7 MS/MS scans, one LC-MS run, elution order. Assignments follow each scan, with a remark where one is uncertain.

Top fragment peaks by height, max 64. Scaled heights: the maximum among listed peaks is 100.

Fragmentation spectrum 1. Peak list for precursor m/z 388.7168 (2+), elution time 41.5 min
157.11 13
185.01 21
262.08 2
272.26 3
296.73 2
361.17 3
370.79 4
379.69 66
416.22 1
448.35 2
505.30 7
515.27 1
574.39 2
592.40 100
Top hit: LASGVSSR
Confidence: likely, 70%
Competing matches: ALSSRDK, unlikely, 15%
Different peptides fit this precursor.
Neutral mass: 775.419 Da
Fragment assignments for the leading candidate: {"262.08": "y2", "505.30": "y5", "592.40": "y6", "185.01": "b2", "272.26": "b3", "515.27": "b6", "157.11": "a2 or y1-H2O", "379.69": "parent-H2O^2"}

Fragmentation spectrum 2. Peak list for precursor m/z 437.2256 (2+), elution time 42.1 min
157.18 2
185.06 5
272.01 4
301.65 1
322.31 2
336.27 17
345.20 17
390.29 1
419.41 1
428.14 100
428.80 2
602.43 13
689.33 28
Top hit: LASPDSGAR
Confidence: likely, 80%
Neutral mass: 872.437 Da
Fragment assignments: {"602.43": "y6", "689.33": "y7", "345.20": "y7^2", "185.06": "b2", "272.01": "b3", "336.27": "y7-H2O^2", "428.14": "parent-H2O^2"}

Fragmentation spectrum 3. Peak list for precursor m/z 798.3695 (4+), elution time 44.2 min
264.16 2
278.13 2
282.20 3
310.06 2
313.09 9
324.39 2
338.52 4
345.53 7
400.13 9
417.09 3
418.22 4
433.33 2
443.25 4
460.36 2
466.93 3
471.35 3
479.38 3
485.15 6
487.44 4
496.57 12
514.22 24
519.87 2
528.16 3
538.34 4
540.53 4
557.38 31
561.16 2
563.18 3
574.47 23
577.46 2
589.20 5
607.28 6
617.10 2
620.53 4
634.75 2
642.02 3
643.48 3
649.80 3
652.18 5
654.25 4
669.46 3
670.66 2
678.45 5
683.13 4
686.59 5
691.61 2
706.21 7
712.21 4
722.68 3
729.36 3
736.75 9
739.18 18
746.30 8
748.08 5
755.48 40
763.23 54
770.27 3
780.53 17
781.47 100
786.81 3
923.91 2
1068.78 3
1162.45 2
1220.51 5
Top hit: none found
Neutral mass: 3189.449 Da

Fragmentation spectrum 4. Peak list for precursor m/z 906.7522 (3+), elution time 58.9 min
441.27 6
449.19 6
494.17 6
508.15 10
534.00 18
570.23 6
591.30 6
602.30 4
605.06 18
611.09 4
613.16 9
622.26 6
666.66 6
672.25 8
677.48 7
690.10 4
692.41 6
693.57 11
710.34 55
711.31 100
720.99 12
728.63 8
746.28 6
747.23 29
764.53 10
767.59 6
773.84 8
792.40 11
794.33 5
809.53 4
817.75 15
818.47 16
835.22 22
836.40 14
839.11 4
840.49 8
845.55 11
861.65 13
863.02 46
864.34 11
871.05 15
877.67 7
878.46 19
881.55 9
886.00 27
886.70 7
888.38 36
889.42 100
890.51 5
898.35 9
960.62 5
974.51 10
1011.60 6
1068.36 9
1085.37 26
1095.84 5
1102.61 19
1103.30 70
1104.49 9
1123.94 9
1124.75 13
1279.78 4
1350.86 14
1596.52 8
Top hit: no peptide assigned
Neutral mass: 2717.235 Da

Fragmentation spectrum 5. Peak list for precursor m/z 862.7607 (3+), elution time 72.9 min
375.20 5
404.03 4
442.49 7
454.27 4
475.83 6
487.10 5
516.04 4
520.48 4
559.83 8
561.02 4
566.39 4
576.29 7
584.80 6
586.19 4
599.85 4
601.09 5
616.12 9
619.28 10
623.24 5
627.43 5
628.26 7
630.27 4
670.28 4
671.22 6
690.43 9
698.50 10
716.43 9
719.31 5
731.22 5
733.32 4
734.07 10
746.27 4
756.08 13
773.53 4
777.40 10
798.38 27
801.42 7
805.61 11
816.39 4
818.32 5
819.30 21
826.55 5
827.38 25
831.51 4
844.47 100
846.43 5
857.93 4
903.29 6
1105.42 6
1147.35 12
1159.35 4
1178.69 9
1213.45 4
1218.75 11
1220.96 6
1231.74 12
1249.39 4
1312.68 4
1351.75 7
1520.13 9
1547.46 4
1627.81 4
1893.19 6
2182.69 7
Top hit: unknown
Neutral mass: 2585.260 Da

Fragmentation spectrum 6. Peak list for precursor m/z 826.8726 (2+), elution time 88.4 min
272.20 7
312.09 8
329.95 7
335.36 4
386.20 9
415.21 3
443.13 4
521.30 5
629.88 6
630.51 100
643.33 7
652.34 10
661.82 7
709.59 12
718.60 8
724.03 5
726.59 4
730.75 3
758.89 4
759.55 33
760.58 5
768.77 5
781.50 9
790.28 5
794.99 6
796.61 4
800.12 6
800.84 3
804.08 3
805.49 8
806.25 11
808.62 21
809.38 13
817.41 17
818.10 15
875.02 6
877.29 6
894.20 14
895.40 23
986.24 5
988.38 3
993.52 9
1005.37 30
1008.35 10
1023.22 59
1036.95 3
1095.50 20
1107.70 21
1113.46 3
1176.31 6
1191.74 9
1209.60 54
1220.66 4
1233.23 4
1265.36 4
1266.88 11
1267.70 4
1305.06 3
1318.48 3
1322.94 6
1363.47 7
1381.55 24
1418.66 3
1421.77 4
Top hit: MADDINYAEPFNPR
Confidence: confident, 99%
Modified residues: none | Share of listed intensity explained: 51% | Protein: Spidroin 2B variant 1 (Spidroin2B1, A0A8X7BL56) | Location: 406-419 | Taxon: Trichonephila clavipes | Neutral mass: 1651.731 Da | Stretches of unproven order: M1-D4, Y7-A8, P10-F11, P13-R14
Fragment assignments: {"272.20": "y2", "386.20": "y3", "630.51": "y5", "759.55": "y6", "993.52": "y8", "1107.70": "y9", "1220.66": "y10", "894.20": "b8", "1023.22": "b9", "1381.55": "b12", "415.21": "b4-H2O", "643.33": "b6-NH3", "805.49": "b7-H2O", "806.25": "b7-NH3", "877.29": "b8-NH3", "1005.37": "b9-H2O", "1363.47": "b12-H2O", "818.10": "parent-H2O^2", "760.58": "y6 isotope"}

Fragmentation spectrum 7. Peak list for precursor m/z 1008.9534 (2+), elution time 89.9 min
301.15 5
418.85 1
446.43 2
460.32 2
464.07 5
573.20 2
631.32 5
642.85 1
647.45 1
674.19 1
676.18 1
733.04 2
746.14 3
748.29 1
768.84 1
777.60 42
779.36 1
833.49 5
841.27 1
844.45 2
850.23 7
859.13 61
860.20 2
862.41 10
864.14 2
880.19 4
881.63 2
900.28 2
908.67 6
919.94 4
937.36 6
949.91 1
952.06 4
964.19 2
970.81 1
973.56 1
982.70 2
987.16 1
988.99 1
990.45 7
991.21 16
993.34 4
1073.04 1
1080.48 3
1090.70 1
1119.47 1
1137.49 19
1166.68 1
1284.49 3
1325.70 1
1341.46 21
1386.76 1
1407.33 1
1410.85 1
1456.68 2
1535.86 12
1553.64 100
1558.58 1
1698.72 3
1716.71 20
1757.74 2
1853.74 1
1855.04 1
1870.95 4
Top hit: no confident match
Neutral mass: 2015.892 Da

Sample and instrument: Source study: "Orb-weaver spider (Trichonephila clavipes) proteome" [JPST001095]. The sample derives from Trichonephila clavipes. Recorded for this sample: material: dragline silk. Enzymatic digestion was performed using trypsin. What were the spectra measured on? LTQ Orbitrap. Fragment m/z values are accurate only to about 0.5.